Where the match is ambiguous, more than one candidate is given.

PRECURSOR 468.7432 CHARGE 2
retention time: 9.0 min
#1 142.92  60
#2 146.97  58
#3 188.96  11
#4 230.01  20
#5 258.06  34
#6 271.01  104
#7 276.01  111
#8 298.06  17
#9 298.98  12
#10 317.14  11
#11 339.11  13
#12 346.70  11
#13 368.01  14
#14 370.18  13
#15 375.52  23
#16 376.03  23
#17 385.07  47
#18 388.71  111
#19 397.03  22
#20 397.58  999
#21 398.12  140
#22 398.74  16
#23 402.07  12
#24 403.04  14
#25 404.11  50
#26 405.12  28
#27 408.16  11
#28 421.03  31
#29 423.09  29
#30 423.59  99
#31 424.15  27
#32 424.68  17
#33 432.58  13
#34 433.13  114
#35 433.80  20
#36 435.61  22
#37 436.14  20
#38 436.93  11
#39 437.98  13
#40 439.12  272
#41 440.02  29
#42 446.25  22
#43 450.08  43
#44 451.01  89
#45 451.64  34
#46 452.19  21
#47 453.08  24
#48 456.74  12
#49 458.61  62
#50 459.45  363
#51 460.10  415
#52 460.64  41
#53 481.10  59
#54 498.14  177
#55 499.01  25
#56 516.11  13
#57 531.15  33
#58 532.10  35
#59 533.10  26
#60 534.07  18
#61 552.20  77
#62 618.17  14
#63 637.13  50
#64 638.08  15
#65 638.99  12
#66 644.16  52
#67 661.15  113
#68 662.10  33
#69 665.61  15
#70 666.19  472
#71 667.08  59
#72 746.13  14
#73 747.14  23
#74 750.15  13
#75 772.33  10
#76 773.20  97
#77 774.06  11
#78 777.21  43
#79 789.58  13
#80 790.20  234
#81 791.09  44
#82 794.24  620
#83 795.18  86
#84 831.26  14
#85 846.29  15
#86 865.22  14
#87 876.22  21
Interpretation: M[Oxidation]KEKQEK (70%); else something else (30%)
Observed mass: 935.472 Da
Fragment matches:
146.97,y1 +K
404.11,y3 +QE
532.10,y4 +K
533.10,b4
790.20,b6 +QE
773.20,b6-NH3
276.01,b2 or y2
661.15,b5 or y5
459.45,prec-H2O²⁺
774.06,b6-NH3 M+1
791.09,b6 M+1

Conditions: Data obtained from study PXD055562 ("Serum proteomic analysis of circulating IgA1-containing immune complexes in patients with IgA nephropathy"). Sample organism: Homo sapiens. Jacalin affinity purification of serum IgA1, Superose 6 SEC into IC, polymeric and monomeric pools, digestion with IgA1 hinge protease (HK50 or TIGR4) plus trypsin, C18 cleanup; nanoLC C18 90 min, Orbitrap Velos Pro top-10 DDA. Digestion: trypsin. Instrument = LTQ Orbitrap Velos. Fragment masses are of low resolution, good to about 0.5 m/z.